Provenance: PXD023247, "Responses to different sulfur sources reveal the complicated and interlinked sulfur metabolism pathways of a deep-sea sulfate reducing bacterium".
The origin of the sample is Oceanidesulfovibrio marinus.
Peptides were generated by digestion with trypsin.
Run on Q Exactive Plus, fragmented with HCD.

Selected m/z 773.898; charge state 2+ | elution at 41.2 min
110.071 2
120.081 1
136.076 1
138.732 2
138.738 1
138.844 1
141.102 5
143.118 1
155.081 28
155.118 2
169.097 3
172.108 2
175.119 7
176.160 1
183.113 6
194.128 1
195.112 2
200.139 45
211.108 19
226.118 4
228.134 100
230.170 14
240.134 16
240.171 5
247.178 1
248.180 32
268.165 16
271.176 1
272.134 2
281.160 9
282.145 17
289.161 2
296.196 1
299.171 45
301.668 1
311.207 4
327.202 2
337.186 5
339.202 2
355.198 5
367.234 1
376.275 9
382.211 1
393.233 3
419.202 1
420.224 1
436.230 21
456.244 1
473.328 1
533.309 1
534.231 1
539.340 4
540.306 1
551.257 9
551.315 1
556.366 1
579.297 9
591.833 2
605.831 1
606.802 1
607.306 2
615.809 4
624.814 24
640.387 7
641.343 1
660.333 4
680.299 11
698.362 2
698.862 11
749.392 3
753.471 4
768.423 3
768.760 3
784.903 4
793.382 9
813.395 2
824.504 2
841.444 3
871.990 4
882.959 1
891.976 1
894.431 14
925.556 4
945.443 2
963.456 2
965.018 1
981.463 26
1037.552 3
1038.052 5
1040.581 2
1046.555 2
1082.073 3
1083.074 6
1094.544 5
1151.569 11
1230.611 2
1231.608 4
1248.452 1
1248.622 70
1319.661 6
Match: NLAPGLSTLEDFNR (99%)
Modified residues: none | Chemical formula: C67H107N19O23 | Calculated mass: 1545.7787 Da | Share of listed intensity explained: 70% | Bond coverage: 12 of 13 | From protein: Amino acid ABC transporter substrate-binding protein (DQK91_17565, A0A6P1ZCS0) | Protein positions: 140-153 | Neutral mass: 1545.781 Da | Residues whose order the peaks leave open: N1-L2
Fragment assignments:
120.081: imm. F
141.102: int(AP-CO)
155.081: int(PG)
169.097: int(AP)
175.119: y1
200.139: a2
211.108: b2-NH3
226.118: int(APG)
228.134: b2
268.165: int(PGL)
271.176: a3
272.134: y2-NH3
281.160: b3-H2O
282.145: b3-NH3
289.161: y2
299.171: b3
339.202: int(LAPG)
355.198: int(PGLS)
419.202: y3-NH3
436.230: y3
456.244: int(PGLST)
534.231: y4-NH3
551.257: y4
615.809: y11-H2O++
624.814: y11++
660.333: y12++
680.299: y5
793.382: y6
894.431: y7
963.456: y8-H2O
981.463: y8
1094.544: y9
1151.569: y10
1230.611: y11-H2O
1248.622: y11
1319.661: y12